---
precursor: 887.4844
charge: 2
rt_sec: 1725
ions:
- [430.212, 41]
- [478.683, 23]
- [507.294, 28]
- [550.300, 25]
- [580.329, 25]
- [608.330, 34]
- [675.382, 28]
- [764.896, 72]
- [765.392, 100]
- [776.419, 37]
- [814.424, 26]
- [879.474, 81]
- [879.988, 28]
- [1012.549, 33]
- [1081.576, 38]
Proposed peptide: RHSNIPAHVSPAFNVK
Certainty: high
PTMs: none
Molecular formula: C79H124N26O21
Monoisotopic mass: 1772.9434 Da
Mass error: +6.1 ppm
Explained intensity: 75%
Backbone bonds with an ion: 7 of 15
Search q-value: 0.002
Species: Dictyostelium discoideum
Identified fragments: 765.392 = b14(2+) iso1, 764.896 = b14(2+), 430.212 = PAFN internal, 1081.576 = b10-18, 776.419 = b7, 608.330 = b5, 1012.549 = b9, 675.382 = y6, 507.294 = y4, 814.424 = b15(2+), 550.300 = b10(2+)

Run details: The specimen is from Dictyostelium discoideum. For digestion, trypsin was used. Precursors were fragmented using HCD; instrument: Q Exactive.